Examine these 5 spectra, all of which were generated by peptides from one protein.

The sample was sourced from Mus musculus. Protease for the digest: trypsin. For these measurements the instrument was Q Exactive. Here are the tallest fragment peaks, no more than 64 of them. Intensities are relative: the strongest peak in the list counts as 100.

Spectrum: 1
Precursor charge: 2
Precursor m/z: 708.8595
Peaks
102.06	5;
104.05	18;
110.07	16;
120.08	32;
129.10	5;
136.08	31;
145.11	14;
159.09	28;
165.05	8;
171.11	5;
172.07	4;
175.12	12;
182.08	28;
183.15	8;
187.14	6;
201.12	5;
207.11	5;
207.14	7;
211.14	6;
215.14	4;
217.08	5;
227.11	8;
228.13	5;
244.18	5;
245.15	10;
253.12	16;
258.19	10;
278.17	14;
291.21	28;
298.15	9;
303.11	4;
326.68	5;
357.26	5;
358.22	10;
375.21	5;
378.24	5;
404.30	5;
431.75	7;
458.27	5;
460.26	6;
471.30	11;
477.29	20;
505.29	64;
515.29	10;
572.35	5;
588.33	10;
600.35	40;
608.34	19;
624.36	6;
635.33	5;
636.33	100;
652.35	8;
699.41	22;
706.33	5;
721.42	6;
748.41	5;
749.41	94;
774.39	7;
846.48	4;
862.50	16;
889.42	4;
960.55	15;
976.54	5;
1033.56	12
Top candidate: (+144.10)-VNFMIIGGGMAY - confident
Peaks accounted for: 636.33: b4; 749.41: b5; 505.29: b3; 120.08: immonium F; 136.08: immonium Y; 182.08: y1; 477.29: a3; 608.34: a4; 104.05: immonium M; 862.50: b6; 253.12: y2; 145.11: tag ion; 1033.56: b9; 358.22: b2; 721.42: a5; 228.13: internal-IGG; 244.18: b1; 976.54: b8; 171.11: internal-IG; 172.07: internal-GGG; 303.11: internal-GGGM

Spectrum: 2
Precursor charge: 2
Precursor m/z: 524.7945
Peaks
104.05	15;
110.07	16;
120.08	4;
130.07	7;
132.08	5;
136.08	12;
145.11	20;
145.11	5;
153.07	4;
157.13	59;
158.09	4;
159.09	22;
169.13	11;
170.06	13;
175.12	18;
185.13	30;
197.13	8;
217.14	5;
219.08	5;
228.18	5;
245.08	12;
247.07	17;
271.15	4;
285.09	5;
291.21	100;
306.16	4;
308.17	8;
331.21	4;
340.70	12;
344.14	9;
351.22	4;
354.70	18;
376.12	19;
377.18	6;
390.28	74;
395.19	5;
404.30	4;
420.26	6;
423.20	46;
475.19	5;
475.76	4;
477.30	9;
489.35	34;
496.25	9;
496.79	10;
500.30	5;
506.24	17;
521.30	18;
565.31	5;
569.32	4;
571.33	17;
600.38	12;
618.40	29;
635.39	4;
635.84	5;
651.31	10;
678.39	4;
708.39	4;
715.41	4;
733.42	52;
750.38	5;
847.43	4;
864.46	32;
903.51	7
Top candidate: ALMDEVVK(+144.10) - confident
Peaks accounted for: 291.21: y1; 390.28: y2; 157.13: a2; 733.42: y5; 489.35: y3; 864.46: y6; 185.13: b2; 618.40: y4; 145.11: tag ion; 376.12: internal-MDE; 247.07: internal-MD; 104.05: immonium M; 600.38: y4-H2O; 245.08: internal-DE; 344.14: internal-DEV; 475.19: internal-MDEV; 219.08: internal-MD-CO; 847.43: y6-NH3; 715.41: y5-H2O

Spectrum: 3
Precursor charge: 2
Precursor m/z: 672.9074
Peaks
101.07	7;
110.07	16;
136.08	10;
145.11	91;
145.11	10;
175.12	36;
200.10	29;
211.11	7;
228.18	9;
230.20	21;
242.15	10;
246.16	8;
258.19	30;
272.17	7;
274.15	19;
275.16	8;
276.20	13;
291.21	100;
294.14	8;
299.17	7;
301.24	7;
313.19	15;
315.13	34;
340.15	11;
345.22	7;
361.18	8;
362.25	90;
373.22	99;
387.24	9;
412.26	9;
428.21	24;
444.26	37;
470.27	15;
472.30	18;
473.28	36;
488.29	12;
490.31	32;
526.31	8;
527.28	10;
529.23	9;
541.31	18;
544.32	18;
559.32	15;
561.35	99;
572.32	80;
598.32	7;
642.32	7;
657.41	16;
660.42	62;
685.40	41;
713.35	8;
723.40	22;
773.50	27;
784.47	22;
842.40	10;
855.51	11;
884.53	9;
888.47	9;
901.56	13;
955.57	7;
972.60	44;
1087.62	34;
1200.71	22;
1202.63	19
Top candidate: (+144.10)-IN(+0.98)AQIVAQAK(+144.10) - confident
Peaks accounted for: 291.21: y1; 373.22: b2; 561.35: y4; 145.11: tag ion; 362.25: y2; 572.32: b4; 660.42: y5; 972.60: y8; 685.40: b5; 444.26: b3; 473.28: y3-NH3; 315.13: internal-N(+0.98)AQ; 1087.62: y9; 490.31: y3; 258.19: b1; 200.10: internal-AQ; 773.50: y6; 428.21: internal-N(+0.98)AQI; 784.47: b6; 230.20: a1; 544.32: a4; 472.30: y3-H2O; 657.41: a5; 313.19: internal-AQI; 901.56: y7; 855.51: b7; 242.15: internal-QI; 412.26: internal-AQIV; 884.53: y7-NH3; 955.57: y8-NH3; 345.22: a2; 299.17: internal-VAQ; 101.07: immonium Q

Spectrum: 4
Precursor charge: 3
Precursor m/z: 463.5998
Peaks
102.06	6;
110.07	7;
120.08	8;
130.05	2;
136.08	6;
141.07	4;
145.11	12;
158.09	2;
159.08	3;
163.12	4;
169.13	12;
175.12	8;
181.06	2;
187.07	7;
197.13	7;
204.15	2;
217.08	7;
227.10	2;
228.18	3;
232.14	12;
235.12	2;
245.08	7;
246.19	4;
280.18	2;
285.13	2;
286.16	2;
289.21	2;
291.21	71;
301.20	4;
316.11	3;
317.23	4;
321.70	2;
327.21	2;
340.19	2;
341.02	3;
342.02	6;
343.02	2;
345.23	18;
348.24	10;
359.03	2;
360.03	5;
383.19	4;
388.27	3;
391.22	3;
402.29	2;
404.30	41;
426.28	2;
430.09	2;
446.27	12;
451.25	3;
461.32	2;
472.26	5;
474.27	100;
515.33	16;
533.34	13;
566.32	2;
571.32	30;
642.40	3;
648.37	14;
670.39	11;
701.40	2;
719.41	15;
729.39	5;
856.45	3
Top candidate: (+144.10)-SLEPVADELK(+144.10) - confident
Peaks accounted for: 474.27: b3; 291.21: y1; 404.30: y2; 571.32: b4; 345.23: b2; 515.33: y3-H2O; 719.41: y5; 648.37: y4; 533.34: y3; 232.14: b1; 446.27: a3; 169.13: internal-PV-CO; 145.11: tag ion; 670.39: b5; 217.08: internal-DE-CO; 245.08: internal-DE; 187.07: internal-AD; 197.13: internal-PV; 102.06: immonium E; 317.23: a2; 383.19: internal-PVAD; 159.08: internal-AD-CO; 642.40: a5; 856.45: b7; 316.11: internal-ADE; 204.15: a1; 227.10: internal-EP; 327.21: b2-H2O; 701.40: y5-H2O; 340.19: internal-LEP

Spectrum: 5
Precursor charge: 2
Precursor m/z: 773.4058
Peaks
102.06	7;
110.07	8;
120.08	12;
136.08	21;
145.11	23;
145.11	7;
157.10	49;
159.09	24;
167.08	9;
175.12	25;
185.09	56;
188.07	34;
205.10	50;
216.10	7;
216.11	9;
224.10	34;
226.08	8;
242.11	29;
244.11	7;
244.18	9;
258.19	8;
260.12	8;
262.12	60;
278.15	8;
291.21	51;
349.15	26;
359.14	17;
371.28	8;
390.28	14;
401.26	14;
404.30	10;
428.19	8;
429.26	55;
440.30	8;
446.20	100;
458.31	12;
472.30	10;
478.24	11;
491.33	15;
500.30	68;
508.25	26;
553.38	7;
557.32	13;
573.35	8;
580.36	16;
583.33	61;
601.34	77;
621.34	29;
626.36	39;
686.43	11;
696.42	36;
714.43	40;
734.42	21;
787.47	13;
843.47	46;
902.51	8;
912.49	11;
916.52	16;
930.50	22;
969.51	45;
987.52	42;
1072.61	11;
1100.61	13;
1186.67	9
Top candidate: (+144.10)-VGQATIESGIPSGW - confident
Peaks accounted for: 446.20: y4; 601.34: b5; 500.30: b4; 583.33: b5-H2O; 262.12: y2; 185.09: internal-PS; 429.26: b3; 205.10: y1; 157.10: internal-PS-CO; 843.47: b7; 969.51: b9-H2O; 987.52: b9; 714.43: b6; 696.42: b6-H2O; 224.10: internal-PSG-H2O; 242.11: internal-PSG; 349.15: y3; 159.09: immonium W; 145.11: tag ion; 930.50: b8; 401.26: a3; 1100.61: b10; 686.43: a6; 912.49: b8-H2O; 1072.61: a10; 472.30: a4; 167.08: internal-PS-H2O; 244.18: b1; 428.19: y4-H2O; 573.35: a5; 902.51: a8; 244.11: y2-H2O; 102.06: immonium E

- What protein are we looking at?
  Phosphoglycerate kinase 2 (Pgk2, P09041).

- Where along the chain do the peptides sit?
  SLEPVADELK (77-86), VNFMIIGGGMAY (231-242), VGQATIESGIPSGW (298-311), INAQIVAQAK (323-332), ALMDEVVK (354-361).

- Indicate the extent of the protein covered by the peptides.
  Coverage: 54 of 417 residues, 13%.